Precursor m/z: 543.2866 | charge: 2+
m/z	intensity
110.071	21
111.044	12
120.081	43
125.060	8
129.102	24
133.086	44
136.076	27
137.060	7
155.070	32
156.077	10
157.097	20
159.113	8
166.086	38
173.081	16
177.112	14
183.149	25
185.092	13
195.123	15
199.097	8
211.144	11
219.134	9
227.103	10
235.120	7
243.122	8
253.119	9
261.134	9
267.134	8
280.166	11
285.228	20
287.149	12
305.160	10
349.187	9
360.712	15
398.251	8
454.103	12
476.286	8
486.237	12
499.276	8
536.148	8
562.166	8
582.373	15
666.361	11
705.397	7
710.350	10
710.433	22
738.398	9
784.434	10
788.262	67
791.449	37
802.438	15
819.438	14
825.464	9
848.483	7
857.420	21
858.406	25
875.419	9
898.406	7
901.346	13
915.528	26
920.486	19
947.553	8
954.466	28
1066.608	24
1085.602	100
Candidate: LPPPATQNTF
Posterior probability: 98%
Matched intensity: 23%
Cleavages seen: 5 of 9
Protein match: Zinc finger protein PLAGL1 (PLAGL1, Q9UM63)
Protein positions: 389-398
Taxon: Homo sapiens
Precursor neutral mass: 1084.559 Da
Ion assignments: 166.086: y1 | 267.134: y2 | 875.419: y8 | 211.144: b2 | 476.286: b5 | 705.397: b7 | 819.438: b8 | 920.486: b9 | 857.420: y8-18 | 858.406: y8-17 | 954.466: y9-18 | 183.149: a2 | 120.081: imm(F)

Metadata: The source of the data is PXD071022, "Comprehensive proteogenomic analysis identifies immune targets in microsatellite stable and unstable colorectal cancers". The specimen is from Homo sapiens. Sample conditions: material: primary tumor tissue (colon); clinical group: gastrointestinal stromal tumor; extract: HLA class I peptides (W6/32 immunoprecipitation). The analysis was done without digesting the sample with a protease. Acquired on Orbitrap Ascend.